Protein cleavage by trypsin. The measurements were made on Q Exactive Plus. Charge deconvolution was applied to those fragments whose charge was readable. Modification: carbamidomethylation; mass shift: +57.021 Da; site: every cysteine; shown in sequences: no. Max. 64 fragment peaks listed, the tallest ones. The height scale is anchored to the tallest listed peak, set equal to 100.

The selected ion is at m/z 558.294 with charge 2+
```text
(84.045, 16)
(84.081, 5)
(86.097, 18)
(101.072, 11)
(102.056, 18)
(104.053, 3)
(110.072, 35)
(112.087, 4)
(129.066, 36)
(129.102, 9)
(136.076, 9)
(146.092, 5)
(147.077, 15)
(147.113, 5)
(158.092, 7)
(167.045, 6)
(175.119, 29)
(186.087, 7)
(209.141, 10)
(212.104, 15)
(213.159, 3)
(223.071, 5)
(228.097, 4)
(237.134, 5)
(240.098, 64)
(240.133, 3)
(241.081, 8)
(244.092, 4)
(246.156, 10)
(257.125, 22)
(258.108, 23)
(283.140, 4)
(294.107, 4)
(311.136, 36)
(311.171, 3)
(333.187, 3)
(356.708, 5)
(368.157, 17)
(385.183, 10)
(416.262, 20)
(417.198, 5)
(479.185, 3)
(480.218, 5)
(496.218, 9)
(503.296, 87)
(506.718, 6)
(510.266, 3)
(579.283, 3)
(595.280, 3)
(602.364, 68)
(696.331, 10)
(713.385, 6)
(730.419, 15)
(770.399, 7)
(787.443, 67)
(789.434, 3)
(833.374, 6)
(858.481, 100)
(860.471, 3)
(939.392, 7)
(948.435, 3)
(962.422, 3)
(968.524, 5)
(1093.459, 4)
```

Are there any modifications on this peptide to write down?
No modifications to list.

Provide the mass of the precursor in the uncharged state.
Neutral mass: 1114.573 Da; formula: (m/z − 1.00728) × 2.

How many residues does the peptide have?
Residues: 11.

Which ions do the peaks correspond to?
y1 175.119
y2 246.156
y4 416.262
y5 503.296
y6 602.364
y7 730.419
y8 787.443
y9 858.481
b2 258.108
y1-NH3 158.092
y7-H2O++ 356.708
y10-H2O 968.524
b2-H2O 240.098
b2-NH3 241.081
b3-H2O 311.136
b4-H2O 368.157
b5-H2O 496.218
b6-H2O 595.280
a1 102.056
internal AG 129.066
internal GQ 186.087
internal QAG 257.125
internal QAGQ 385.183
imm. E-H2O 84.045
imm. L/I 86.097
imm. Q 101.072
imm. R-NH3 112.087

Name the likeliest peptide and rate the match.
1. EQAGQVSGIAR (very strong)

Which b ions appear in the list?
b2.

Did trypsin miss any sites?
No site was missed.